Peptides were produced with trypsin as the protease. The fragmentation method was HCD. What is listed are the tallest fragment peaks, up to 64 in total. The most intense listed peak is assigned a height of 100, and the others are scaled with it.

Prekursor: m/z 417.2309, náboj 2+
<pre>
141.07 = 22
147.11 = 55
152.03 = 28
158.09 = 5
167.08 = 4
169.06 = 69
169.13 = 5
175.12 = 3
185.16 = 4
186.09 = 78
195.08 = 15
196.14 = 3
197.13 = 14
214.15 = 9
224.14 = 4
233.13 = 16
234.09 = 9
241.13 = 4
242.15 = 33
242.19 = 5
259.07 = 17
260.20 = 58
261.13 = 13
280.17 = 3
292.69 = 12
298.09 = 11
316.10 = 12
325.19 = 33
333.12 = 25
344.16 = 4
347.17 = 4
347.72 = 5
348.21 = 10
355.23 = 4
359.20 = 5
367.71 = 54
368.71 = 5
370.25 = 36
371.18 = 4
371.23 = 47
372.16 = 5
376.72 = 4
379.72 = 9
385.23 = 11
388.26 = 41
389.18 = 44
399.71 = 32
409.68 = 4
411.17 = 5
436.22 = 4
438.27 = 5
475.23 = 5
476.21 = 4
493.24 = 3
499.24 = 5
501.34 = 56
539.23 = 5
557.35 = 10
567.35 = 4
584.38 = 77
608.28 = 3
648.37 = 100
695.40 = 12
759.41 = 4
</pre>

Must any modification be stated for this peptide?
Yep: oxidation on M3.

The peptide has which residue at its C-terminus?
Lysine, i.e. K.

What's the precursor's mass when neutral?
By the relation M = (m/z − 1.00728) × 2, M is 832.447 Da.

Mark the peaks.
147.11 is y1+ +K | 260.20 is y2+ +L | 388.26 is y3+ +Q | 501.34 is y4+ +I | 648.37 is y5+ +M[+15.9949] | 186.09 is b2+ +GQ | 333.12 is b3+ +M[+15.9949] | 242.19 is y2-H2O+ | 370.25 is y3-H2O+ | 371.23 is y3-NH3+ | 584.38 is y5-CH4SO+ | 759.41 is y6-NH3+ | 169.06 is b2-NH3+ | 316.10 is b3-NH3+ | 158.09 is a2+ | 385.23 is parent-CH4SO++ | 214.15 is internal-IQ-CO | 233.13 is internal-M[+15.9949]I-CO | 242.15 is internal-IQ | 261.13 is internal-M[+15.9949]I | 355.23 is internal-IQL | 389.18 is internal-QM[+15.9949]I

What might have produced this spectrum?
* GQM[+15.9949]IQLK (firm)

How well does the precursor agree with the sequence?
Against the calculated m/z of 417.2311, the error is -0.5 ppm.

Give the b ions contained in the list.
b2 and b3.